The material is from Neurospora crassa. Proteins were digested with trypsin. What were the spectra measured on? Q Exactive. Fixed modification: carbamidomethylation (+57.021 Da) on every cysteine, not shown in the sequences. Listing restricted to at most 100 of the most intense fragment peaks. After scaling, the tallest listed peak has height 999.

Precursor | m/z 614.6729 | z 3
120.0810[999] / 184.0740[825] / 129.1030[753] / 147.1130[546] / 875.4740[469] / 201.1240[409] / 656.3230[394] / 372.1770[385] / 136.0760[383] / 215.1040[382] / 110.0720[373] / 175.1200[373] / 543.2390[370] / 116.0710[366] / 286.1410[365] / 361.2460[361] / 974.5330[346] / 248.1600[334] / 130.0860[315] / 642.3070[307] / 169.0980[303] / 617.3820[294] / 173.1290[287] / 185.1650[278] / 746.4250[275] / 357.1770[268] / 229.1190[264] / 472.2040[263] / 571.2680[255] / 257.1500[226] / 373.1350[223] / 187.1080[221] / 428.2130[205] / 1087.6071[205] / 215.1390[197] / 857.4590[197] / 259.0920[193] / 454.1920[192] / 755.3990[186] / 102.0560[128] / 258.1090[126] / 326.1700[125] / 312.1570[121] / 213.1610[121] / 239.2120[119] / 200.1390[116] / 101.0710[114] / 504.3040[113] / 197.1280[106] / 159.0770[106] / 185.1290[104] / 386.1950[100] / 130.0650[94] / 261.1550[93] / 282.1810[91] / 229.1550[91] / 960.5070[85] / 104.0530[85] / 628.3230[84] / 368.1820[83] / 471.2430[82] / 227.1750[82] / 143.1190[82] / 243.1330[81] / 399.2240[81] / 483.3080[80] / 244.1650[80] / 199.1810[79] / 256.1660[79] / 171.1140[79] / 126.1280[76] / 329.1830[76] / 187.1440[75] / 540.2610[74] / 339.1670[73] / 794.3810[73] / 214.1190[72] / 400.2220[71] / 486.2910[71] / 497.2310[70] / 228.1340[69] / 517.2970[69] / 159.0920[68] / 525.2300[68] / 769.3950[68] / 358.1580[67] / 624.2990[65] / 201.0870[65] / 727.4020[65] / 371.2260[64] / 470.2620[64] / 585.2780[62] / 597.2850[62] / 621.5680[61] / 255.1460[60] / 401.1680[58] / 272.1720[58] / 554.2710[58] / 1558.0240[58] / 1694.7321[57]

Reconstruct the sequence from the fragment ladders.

The precursor m/z of 614.6729 at charge 3+ translates to a neutral mass of 1840.997 Da.

Reading from the C-terminal end, the y series starts at water plus a proton (19.018):
y1 147.1130: +128.0952 = K
y2 248.1600: +101.0470 = T
y3 361.2460: +113.0860 = L/I
y4 504.3040: +143.0580 = E(+14.02)
y5 617.3820: +113.0780 = L/I
y6 746.4250: +129.0430 = E
y7 875.4740: +129.0490 = E
y8 974.5330: +99.0590 = V
y9 1087.6071: +113.0741 = L/I
Mass difference, last y ion to MH+: 754.40 = unidentified residues

b-ion ladder, read starting at the N-terminus, from a single proton (1.007):
b2 215.1040: +214.0967 = maybe D + V; order not shown
b3 286.1410: +71.0370 = A
b4 357.1770: +71.0360 = A
b5 472.2040: +115.0270 = D
b6 571.2680: +99.0640 = V
b7 642.3070: +71.0390 = A
b8 755.3990: +113.0920 = L/I

Combined: <214.0967>AADVALLVEELE(me)LTK. These steps give only the mass of each gap. Read L as L or I.

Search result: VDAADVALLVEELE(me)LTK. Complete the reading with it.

214.0967: VD, 214.095 by calculation
Whole peptide: calculated 1841.003 Da, measured 1840.997.

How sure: 0.90
Ions assigned:
  102.06 imm(E)
  116.07 y2-NH3++
  129.10 y1-H2O
  130.09 y1-NH3
  147.11 y1
  187.11 a2
  215.10 b2
  248.16 y2
  258.11 int. DAA
  286.14 b3
  329.18 a4
  339.17 b4-H2O
  357.18 b4
  358.16 int. VEE
  361.25 y3
  368.18 int. ELE(me)-H2O
  372.18 int. EEL
  373.14 int. DAAD
  386.20 int. ELE(me)
  399.22 int. DVAL
  454.19 b5-H2O
  471.24 int. LVEE
  472.20 b5
  486.29 y4-H2O
  504.30 y4
  571.27 b6
  617.38 y5
  624.30 b7-H2O
  642.31 b7
  727.40 a8
  746.43 y6
  755.40 b8
  857.46 y7-H2O
  875.47 y7
  974.53 y8
  1087.61 y9